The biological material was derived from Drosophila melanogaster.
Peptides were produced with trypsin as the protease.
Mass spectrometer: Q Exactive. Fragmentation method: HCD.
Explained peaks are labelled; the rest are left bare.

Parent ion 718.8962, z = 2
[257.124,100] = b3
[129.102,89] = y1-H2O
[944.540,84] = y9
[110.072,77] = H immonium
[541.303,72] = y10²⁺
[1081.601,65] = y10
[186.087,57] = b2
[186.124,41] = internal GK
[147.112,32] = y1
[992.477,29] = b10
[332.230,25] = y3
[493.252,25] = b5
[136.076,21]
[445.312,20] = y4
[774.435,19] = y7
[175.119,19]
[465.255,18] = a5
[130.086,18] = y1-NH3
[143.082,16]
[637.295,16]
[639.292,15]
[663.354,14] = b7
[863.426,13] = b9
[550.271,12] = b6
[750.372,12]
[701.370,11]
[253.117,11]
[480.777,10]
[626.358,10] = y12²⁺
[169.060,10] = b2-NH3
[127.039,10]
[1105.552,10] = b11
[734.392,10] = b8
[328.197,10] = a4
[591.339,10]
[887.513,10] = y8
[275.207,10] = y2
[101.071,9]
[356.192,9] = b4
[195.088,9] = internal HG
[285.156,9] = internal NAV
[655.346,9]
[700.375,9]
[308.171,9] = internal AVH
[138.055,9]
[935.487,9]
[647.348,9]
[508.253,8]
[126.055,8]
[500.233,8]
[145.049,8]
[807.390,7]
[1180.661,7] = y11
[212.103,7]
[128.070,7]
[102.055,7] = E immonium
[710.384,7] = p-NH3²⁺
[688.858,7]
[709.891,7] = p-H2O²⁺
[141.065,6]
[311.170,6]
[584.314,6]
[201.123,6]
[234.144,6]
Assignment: ANAVHGLAEEIGKK
Assignment confidence: firm, 99%
Modifications: none; Monoisotopic mass: 1435.7783 Da; Error: -0.3 ppm; Bond coverage: 12 of 13; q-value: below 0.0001; Protein match: Putative RNA-binding protein Alsin2 (Alsin2, Q9VVI1); Residues: 128-141; Measured neutral mass: 1435.778 Da